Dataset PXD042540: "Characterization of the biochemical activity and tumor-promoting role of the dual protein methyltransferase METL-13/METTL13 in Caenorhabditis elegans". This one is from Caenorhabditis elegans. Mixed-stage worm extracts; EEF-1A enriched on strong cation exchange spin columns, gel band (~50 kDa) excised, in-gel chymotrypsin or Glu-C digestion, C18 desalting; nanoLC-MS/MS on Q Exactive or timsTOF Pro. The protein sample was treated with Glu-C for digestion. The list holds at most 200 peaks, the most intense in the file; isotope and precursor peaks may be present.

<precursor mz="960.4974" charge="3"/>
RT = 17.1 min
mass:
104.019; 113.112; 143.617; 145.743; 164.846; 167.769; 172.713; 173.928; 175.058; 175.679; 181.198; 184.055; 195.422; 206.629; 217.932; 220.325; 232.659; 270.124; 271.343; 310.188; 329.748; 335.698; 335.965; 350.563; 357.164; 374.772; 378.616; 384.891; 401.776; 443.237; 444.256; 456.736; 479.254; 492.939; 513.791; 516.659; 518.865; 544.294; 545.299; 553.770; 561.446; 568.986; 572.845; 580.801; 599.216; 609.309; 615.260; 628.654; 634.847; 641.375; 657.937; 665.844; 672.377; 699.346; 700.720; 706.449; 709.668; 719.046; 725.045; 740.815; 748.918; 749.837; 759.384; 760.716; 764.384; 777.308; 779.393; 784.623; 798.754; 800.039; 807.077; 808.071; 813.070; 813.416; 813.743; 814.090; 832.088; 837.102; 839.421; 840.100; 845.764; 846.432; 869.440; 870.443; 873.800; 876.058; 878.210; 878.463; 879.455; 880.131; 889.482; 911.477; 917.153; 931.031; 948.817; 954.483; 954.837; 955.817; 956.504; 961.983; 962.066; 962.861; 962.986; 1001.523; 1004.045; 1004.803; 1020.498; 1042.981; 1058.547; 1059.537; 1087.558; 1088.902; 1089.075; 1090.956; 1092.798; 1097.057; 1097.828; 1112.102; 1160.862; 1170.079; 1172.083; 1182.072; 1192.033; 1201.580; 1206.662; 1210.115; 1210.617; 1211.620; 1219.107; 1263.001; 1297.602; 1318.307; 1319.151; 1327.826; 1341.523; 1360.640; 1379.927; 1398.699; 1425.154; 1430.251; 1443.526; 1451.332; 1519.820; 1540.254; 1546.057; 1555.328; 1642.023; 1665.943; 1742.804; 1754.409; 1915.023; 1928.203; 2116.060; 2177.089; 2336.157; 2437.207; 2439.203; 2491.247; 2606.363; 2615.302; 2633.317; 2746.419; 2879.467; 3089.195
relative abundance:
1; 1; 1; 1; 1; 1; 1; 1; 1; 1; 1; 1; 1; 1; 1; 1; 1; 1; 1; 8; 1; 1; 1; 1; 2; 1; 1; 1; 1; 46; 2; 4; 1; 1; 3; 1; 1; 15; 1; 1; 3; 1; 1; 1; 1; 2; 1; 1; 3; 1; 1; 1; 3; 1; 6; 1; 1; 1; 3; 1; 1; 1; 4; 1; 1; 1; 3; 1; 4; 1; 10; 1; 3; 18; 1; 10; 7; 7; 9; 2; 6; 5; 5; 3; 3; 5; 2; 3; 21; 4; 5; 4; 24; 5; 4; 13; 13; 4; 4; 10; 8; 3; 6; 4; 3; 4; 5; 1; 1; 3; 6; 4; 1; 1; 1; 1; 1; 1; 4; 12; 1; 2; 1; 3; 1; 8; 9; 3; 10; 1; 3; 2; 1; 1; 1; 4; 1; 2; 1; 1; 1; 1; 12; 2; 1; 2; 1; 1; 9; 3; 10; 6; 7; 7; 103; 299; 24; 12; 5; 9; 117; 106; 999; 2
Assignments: y5 = 544.294 | y7 = 764.384 | y16 = 1742.804 | b8 = 911.477 | b11++ = 634.847 | b17 = 1915.023 | b18++ = 1001.523 | b19 = 2116.060 | b19++ = 1058.547 | b21 = 2336.157 | b22 = 2437.207 | b22++ = 1219.107 | b24 = 2633.317 | b25 = 2746.419 | b22-H2O++ = 1210.115 | b24-H2O = 2615.302 | precursor-H2O+++ = 954.483 | y5 iso1 = 545.299 | b22-H2O++ iso1 = 1210.617
Top hit: ARTFHAQVIIMNHPGQISNGYTPVLD [low]